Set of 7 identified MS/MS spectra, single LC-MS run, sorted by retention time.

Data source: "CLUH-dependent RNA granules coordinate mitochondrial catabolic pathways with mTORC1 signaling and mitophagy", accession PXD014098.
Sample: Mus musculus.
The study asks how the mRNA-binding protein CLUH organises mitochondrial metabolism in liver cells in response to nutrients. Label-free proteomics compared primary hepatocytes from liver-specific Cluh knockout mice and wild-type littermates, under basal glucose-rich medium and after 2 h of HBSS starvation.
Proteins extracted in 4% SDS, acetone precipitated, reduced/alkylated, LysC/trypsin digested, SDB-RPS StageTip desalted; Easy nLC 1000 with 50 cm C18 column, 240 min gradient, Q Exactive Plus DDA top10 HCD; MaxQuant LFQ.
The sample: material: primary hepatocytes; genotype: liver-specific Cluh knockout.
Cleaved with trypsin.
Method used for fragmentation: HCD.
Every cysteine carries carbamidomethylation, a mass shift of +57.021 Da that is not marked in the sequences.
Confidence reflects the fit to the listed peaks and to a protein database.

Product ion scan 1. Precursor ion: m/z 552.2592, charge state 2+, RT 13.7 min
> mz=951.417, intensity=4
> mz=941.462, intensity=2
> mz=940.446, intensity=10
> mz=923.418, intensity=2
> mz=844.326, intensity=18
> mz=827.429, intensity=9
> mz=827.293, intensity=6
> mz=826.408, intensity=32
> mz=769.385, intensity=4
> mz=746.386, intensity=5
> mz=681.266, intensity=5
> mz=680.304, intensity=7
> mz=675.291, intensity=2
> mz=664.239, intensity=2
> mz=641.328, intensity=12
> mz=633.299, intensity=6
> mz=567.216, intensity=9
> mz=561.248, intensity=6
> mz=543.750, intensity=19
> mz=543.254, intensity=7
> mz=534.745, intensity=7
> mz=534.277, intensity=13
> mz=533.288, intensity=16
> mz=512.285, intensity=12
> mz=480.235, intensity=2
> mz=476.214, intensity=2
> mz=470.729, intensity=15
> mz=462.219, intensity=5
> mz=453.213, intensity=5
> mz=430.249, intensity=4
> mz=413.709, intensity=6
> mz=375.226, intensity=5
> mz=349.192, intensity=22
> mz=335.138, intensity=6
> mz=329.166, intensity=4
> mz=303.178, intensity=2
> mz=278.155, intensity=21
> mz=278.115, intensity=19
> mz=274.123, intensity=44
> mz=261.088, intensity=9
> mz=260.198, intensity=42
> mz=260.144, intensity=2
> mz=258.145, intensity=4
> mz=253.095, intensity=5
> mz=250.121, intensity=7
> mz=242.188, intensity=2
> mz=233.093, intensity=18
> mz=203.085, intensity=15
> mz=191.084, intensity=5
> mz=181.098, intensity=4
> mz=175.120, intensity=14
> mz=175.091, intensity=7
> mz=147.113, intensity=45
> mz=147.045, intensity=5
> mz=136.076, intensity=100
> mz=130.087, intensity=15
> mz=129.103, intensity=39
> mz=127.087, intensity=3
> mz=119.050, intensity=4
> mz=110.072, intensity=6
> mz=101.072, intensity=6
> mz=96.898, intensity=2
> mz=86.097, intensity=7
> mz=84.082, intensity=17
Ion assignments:
mz,ion
147.113,y1
260.198,y2
375.226,y3
512.285,y4
641.328,y5
769.385,y6
826.408,y7
413.709,y7++
940.446,y8
470.729,y8++
278.115,b2
335.138,b3
844.326,b7
129.103,y1-H2O
130.087,y1-NH3
242.188,y2-H2O
923.418,y8-NH3
462.219,y8-NH3++
261.088,b2-NH3
827.293,b7-NH3
250.121,a2
543.254,precursor-H2O++
543.750,precursor-NH3++
253.095,int HD
84.082,imm. K-NH3
86.097,imm. L/I
101.072,imm. Q
110.072,imm. H
136.076,imm. Y
Putative IDs:
1. YNGQEHDIK [0.99]
Formula: C47H70N14O17
Theoretical neutral mass: 1102.5043 Da
Explained intensity: 63%
From protein: Carbamoyl-phosphate synthase [ammonia], mitochondrial (Cps1, Q8C196)
Peptide ends: one end was not made by the enzyme

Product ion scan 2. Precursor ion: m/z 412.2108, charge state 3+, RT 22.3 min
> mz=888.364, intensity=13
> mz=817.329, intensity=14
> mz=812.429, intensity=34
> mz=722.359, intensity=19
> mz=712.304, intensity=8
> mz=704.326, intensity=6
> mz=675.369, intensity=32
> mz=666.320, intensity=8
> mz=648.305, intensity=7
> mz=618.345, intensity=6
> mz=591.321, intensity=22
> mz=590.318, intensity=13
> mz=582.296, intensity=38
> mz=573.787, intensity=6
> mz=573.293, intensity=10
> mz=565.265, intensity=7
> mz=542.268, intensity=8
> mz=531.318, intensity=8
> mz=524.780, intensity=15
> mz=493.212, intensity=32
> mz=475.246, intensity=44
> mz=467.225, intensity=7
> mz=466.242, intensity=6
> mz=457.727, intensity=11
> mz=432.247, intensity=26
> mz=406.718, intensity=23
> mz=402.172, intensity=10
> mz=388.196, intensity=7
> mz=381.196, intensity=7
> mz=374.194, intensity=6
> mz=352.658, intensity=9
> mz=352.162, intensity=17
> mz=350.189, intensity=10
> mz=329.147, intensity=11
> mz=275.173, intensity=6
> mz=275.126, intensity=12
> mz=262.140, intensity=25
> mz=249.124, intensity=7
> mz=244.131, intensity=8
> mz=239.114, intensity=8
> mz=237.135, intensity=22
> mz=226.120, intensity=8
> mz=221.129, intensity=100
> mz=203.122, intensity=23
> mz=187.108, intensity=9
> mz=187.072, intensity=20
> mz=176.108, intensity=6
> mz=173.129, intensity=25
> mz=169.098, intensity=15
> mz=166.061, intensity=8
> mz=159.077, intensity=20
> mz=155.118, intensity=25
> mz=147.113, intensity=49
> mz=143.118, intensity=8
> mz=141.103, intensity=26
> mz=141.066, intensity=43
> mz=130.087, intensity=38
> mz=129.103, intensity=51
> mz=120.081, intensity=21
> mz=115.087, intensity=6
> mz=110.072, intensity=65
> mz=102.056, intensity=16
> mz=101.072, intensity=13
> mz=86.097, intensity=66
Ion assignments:
mz,ion
147.113,y1
262.140,y2
432.247,y4
531.318,y5
618.345,y6
675.369,y7
812.429,y8
406.718,y8++
475.246,y9++
524.780,y10++
350.189,y10+++
582.296,y11++
187.072,b2
352.658,b7++
129.103,y1-H2O
130.087,y1-NH3
244.131,y2-H2O
466.242,y9-H2O++
573.293,y11-H2O++
573.787,y11-NH3++
159.077,a2
169.098,int SV-H2O
187.108,int SV
237.135,int VH
275.126,int HH
352.162,int DVH
374.194,int VHH
86.097,imm. L/I
110.072,imm. H
Putative IDs:
1. ADVHHGSVGLDK [0.99]
Formula: C52H83N17O18
Theoretical neutral mass: 1233.6102 Da
Explained intensity: 55%
From protein: Multiple coagulation factor deficiency protein 2 homolog (Mcfd2, Q8K5B2)
Peptide ends: one end was not made by the enzyme

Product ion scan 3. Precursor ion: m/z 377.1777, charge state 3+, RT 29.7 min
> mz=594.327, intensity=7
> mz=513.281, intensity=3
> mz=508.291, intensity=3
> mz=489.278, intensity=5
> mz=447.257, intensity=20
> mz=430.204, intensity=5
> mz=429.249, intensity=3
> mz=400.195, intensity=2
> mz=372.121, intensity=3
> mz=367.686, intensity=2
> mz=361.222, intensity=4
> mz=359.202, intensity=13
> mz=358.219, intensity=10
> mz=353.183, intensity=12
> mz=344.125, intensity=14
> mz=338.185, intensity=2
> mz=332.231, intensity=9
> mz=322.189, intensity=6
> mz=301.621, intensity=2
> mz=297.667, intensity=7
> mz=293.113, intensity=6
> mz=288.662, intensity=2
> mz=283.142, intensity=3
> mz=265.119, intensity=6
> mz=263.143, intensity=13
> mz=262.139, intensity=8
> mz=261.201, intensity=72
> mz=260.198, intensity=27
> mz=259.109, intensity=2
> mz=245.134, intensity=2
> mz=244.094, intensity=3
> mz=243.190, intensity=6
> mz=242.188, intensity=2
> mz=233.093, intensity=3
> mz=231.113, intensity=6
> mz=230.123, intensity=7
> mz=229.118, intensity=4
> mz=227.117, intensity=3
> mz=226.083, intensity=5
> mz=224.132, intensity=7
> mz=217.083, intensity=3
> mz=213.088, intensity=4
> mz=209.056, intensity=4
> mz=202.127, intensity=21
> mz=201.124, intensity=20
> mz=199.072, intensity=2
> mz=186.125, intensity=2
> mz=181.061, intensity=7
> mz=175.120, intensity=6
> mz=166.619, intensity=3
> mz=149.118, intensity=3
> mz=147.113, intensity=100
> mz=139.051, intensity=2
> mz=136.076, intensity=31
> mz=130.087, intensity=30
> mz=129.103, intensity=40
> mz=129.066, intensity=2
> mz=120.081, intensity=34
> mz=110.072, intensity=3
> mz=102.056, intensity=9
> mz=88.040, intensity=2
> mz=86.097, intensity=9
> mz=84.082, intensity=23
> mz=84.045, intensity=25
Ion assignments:
mz,ion
147.113,y1
332.231,y3
166.619,y3++
447.257,y4
224.132,y4++
594.327,y5
297.667,y5++
244.094,b2
129.103,y1-H2O
130.087,y1-NH3
429.249,y4-H2O
353.183,y6-H2O++
226.083,b2-H2O
102.056,a1
84.045,imm. E-H2O
84.082,imm. K-NH3
120.081,imm. F
136.076,imm. Y
Putative IDs:
1. ENYEFN[Deamidated]GKK [0.99]
Formula: C50H72N12O18
Theoretical neutral mass: 1128.5088 Da
Explained intensity: 52%
From protein: Long-chain fatty acid transport protein 2 (Slc27a2, O35488)

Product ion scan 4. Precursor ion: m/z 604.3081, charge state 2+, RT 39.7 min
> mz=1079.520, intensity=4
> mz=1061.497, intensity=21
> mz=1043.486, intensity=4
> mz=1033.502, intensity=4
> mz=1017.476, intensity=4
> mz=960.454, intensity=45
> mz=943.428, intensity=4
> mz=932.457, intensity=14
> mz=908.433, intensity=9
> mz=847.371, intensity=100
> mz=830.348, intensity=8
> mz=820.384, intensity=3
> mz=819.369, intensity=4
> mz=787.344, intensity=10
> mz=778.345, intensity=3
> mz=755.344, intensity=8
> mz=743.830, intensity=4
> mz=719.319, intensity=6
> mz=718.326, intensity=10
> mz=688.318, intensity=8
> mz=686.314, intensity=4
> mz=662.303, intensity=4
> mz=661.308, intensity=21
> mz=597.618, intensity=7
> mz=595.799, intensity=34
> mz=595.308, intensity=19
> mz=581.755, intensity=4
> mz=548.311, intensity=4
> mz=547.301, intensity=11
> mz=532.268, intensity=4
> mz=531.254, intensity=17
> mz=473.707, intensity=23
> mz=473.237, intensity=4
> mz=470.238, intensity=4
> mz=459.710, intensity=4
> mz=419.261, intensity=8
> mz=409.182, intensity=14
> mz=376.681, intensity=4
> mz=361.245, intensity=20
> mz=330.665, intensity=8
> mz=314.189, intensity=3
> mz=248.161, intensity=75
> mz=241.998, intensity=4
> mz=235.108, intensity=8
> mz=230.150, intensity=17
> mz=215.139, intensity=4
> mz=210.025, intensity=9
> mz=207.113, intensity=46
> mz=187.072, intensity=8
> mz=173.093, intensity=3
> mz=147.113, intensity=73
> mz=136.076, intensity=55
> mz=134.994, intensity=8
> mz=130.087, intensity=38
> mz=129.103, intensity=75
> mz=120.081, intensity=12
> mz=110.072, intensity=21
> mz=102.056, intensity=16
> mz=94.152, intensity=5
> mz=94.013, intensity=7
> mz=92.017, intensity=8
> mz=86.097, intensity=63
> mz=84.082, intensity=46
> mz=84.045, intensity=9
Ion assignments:
mz,ion
147.113,y1
248.161,y2
361.245,y3
532.268,b4
661.308,b5
718.326,b6
847.371,b7
960.454,b8
1061.497,b9
531.254,b9++
129.103,y1-H2O
130.087,y1-NH3
230.150,y2-H2O
1033.502,y9-H2O
830.348,b7-NH3
943.428,b8-NH3
1043.486,b9-H2O
819.369,a7
932.457,a8
595.308,precursor-H2O++
595.799,precursor-NH3++
187.072,int EG
215.139,int IT
84.045,imm. E-H2O
84.082,imm. K-NH3
86.097,imm. L/I
102.056,imm. E
120.081,imm. F
Putative IDs:
1. RNNFEGEITK [0.99]
Formula: C51H82N16O18
Theoretical neutral mass: 1206.5993 Da
Explained intensity: 69%
From protein: Protein disulfide-isomerase (P4hb, P09103)
Peptide ends: one end was not made by the enzyme

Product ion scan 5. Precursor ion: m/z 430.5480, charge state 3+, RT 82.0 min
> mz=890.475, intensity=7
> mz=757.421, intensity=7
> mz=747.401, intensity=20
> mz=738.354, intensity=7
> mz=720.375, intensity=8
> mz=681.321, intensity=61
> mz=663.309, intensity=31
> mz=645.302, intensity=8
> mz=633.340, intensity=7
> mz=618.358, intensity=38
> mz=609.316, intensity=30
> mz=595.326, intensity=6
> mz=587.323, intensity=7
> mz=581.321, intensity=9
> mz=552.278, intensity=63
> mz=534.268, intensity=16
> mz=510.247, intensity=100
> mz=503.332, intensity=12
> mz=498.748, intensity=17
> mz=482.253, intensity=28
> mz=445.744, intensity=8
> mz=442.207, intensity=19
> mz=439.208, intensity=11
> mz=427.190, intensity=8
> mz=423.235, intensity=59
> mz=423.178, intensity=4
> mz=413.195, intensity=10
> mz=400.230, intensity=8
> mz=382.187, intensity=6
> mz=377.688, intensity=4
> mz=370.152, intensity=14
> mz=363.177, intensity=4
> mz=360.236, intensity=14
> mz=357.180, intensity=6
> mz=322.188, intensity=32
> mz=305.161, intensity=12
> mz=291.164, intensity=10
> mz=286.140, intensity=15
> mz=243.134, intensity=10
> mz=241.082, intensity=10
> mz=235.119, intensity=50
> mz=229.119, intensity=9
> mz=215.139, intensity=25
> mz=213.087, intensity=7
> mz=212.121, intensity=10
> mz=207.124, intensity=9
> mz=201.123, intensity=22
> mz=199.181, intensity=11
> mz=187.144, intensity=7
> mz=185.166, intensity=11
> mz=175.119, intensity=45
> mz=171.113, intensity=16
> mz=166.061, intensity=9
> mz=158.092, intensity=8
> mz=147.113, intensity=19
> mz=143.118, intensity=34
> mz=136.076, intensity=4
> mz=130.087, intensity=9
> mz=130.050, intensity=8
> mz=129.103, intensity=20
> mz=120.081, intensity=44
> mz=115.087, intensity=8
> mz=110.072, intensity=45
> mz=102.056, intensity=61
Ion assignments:
mz,ion
175.119,y1
322.188,y2
423.235,y3
212.121,y3++
552.278,y4
681.321,y5
235.119,b2
382.187,b3
439.208,b4
510.247,b5
609.316,b6
305.161,b6++
738.354,b7
158.092,y1-NH3
534.268,y4-H2O
663.309,y5-H2O
207.124,a2
482.253,a5
581.321,a6
143.118,int AV-CO
171.113,int AV
201.123,int VE-CO
229.119,int VE
357.180,int GAVE
413.195,int HFGA
102.056,imm. E
110.072,imm. H
120.081,imm. F
Putative IDs:
1. PHFGAVEETFR [0.99]
Formula: C59H84N16O17
Theoretical neutral mass: 1288.6200 Da
Explained intensity: 67%
From protein: Hydroxysteroid dehydrogenase-like protein 2 (Hsdl2, Q2TPA8)

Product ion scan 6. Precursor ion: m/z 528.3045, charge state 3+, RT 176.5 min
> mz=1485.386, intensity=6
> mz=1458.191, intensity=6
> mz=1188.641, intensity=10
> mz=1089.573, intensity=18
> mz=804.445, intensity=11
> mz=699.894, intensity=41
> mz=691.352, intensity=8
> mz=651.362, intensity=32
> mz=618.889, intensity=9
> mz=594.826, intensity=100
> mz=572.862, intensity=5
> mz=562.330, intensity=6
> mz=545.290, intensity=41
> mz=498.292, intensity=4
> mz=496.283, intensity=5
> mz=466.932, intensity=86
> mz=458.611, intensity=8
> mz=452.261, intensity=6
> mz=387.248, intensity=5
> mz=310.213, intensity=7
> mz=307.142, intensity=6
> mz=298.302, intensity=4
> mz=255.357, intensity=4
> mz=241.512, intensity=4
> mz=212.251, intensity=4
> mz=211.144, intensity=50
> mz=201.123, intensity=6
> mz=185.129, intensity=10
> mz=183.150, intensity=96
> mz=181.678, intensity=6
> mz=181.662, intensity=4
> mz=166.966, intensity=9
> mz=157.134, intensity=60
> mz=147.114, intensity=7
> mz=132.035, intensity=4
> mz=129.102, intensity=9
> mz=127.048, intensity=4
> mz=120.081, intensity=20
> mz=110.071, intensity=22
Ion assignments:
mz,ion
147.114,y1
307.142,y2
691.352,y5
804.445,y6
452.261,y7++
1089.573,y9
545.290,y9++
1188.641,y10
594.826,y10++
651.362,y11++
699.894,y12++
466.932,y12+++
185.129,b2
129.102,y1-H2O
157.134,a2
183.150,int IP-CO
211.144,int IP
310.213,int PIV
Putative IDs:
1. AIPIVGQ[Deamidated]VLERVCK [0.98]
Formula: C70H123N19O20S
Theoretical neutral mass: 1581.8912 Da
Explained intensity: 80%
From protein: Microsomal triglyceride transfer protein large subunit (Mttp, O08601)

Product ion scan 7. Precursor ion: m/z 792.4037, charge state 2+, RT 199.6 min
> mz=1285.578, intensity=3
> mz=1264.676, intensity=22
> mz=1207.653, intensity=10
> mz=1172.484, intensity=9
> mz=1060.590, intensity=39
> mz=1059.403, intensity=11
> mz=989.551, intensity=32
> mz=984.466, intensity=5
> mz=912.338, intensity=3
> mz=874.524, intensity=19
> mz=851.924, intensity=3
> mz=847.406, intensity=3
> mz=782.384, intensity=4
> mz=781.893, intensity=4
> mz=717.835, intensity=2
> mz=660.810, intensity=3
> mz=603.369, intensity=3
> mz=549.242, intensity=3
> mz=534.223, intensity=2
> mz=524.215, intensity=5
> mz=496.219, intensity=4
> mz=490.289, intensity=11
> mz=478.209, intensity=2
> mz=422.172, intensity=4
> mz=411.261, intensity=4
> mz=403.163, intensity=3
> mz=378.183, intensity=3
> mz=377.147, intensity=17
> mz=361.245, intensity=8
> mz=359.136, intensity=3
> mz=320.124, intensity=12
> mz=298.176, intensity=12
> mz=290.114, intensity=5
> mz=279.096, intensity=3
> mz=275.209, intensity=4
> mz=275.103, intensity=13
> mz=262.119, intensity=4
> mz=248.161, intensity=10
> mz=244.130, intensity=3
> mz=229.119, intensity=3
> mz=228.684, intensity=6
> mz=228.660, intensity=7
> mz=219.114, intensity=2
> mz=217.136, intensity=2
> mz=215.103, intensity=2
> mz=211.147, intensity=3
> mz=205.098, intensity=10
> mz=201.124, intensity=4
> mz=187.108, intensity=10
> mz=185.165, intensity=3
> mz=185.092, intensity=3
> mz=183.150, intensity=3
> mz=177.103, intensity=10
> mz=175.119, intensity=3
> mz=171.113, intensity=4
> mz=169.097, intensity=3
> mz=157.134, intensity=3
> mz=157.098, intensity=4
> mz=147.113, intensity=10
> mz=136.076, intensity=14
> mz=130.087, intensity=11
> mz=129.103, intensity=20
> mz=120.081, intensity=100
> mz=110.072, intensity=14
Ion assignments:
mz,ion
147.113,y1
248.161,y2
361.245,y3
490.289,y4
603.369,y5
874.524,y8
989.551,y9
1060.590,y10
1207.653,y11
1264.676,y12
320.124,b3
377.147,b4
524.215,b5
129.103,y1-H2O
130.087,y1-NH3
359.136,b4-H2O
496.219,a5
177.103,int GF-CO
205.098,int GF
219.114,int FA
262.119,int GFG
120.081,imm. F
Putative IDs:
1. DGFGFADGTLLQ[Deamidated]LTK [0.99]
Formula: C72H110N16O24
Theoretical neutral mass: 1582.7879 Da
Explained intensity: 64%
From protein: Ectonucleoside triphosphate diphosphohydrolase 5 (Entpd5, Q9WUZ9)